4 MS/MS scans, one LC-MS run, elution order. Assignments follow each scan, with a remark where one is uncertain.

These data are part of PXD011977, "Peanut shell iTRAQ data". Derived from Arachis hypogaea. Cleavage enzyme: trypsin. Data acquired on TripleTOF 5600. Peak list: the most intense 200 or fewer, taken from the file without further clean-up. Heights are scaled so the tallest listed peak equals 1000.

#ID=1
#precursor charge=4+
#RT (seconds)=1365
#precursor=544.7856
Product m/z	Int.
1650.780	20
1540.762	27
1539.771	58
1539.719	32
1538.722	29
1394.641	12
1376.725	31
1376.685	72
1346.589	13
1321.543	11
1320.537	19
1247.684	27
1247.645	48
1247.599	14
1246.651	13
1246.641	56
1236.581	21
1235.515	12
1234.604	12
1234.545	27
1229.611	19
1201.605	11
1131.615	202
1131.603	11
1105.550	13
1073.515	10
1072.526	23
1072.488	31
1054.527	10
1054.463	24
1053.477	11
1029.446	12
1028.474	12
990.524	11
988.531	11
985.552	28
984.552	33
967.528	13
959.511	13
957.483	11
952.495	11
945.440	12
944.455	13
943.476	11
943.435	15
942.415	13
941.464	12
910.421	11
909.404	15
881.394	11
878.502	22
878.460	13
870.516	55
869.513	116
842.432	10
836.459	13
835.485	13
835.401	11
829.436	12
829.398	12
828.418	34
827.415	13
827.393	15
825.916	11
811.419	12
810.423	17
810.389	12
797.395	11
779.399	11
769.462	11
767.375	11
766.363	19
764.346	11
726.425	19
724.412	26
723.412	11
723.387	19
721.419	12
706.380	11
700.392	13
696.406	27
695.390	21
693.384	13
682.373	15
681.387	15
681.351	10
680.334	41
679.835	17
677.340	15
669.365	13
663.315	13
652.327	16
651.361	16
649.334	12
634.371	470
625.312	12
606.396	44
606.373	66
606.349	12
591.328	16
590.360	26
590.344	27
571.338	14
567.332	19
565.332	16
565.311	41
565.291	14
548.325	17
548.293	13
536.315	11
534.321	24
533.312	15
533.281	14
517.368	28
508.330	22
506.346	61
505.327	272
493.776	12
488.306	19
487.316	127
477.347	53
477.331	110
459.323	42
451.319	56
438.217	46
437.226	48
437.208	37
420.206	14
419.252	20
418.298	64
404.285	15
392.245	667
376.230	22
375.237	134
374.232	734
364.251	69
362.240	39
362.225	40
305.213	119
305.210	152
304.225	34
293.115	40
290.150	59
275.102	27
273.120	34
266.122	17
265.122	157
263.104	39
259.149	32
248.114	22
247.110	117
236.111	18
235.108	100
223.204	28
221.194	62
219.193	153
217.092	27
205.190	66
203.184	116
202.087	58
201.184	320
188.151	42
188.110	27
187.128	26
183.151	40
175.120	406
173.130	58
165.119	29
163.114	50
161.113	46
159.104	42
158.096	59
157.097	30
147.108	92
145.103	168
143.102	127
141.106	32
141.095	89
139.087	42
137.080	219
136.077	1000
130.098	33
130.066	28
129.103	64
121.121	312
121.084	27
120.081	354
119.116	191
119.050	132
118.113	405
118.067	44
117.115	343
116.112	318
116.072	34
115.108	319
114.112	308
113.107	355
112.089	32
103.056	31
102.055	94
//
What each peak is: no assignments
Peptide call: unknown
Neutral mass: 2175.113 Da

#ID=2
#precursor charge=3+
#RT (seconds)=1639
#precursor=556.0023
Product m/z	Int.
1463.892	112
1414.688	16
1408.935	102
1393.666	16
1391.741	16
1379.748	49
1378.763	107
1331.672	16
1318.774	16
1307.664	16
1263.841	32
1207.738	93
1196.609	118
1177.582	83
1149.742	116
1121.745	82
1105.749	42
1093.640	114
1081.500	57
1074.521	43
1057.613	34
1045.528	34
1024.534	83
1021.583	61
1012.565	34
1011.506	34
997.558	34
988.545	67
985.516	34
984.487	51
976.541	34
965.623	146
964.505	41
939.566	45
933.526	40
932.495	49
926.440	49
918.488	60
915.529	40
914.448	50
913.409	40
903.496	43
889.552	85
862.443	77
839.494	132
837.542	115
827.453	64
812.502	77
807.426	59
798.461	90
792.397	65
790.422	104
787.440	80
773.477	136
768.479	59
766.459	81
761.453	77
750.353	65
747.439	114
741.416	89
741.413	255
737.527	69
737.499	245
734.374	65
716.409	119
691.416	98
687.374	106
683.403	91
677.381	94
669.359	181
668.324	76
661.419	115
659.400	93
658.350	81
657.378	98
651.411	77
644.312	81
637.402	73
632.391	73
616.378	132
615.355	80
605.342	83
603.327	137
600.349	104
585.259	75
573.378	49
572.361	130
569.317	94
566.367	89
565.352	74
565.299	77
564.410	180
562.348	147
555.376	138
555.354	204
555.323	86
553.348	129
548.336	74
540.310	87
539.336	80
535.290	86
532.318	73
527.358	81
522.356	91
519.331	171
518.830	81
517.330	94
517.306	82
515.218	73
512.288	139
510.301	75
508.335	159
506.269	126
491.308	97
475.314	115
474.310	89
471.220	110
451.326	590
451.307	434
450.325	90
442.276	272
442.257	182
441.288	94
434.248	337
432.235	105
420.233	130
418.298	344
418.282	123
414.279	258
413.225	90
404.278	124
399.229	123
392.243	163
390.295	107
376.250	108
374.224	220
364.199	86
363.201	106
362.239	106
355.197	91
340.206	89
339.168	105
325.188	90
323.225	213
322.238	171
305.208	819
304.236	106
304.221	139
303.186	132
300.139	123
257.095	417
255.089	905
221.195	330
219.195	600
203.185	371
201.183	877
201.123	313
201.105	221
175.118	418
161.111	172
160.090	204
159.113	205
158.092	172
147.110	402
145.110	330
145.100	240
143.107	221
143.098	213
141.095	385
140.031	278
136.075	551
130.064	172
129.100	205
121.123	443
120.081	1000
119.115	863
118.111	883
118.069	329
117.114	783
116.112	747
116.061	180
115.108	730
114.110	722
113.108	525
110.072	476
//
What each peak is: no assignments
Peptide call: no confident match
Neutral mass: 1664.985 Da

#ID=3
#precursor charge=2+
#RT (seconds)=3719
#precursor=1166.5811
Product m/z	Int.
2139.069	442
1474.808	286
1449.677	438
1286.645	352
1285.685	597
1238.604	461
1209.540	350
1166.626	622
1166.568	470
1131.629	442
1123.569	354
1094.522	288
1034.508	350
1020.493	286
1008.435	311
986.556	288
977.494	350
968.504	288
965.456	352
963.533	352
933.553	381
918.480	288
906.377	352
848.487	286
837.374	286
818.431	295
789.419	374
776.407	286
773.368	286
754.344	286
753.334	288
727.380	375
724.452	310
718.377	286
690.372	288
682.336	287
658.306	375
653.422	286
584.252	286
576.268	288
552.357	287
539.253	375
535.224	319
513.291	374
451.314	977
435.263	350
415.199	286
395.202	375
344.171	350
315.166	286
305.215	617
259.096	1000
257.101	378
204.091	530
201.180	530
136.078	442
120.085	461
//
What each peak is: no assignments
Peptide call: none found
Neutral mass: 2331.148 Da

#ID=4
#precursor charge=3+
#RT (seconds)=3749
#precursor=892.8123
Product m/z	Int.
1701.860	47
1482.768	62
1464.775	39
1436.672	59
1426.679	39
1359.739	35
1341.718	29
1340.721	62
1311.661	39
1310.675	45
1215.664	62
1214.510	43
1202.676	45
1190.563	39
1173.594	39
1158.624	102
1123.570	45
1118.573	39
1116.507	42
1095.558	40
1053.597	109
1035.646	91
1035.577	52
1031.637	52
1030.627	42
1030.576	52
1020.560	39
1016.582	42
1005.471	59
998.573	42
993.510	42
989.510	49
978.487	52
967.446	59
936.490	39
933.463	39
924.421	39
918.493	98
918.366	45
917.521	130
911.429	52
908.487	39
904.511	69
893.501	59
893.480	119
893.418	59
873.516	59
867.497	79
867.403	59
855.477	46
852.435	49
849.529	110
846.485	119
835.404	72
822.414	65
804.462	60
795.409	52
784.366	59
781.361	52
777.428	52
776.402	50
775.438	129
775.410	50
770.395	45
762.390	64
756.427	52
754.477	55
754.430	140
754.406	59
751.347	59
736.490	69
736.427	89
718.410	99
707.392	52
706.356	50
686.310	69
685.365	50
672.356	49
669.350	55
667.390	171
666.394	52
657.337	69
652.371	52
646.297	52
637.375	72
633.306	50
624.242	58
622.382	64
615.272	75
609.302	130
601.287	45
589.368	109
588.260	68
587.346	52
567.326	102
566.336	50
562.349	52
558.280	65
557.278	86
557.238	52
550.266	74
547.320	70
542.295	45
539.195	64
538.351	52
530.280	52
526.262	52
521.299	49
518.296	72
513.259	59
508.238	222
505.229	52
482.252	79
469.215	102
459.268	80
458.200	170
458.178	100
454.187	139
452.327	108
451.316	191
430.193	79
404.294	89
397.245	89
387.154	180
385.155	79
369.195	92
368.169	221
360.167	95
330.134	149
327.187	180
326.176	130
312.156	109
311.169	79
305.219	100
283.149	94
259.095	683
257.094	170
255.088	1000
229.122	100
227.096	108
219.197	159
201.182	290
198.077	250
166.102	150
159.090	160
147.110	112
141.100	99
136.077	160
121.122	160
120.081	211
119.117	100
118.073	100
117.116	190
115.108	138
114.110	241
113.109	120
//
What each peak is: no assignments
Peptide call: no confident match
Neutral mass: 2675.415 Da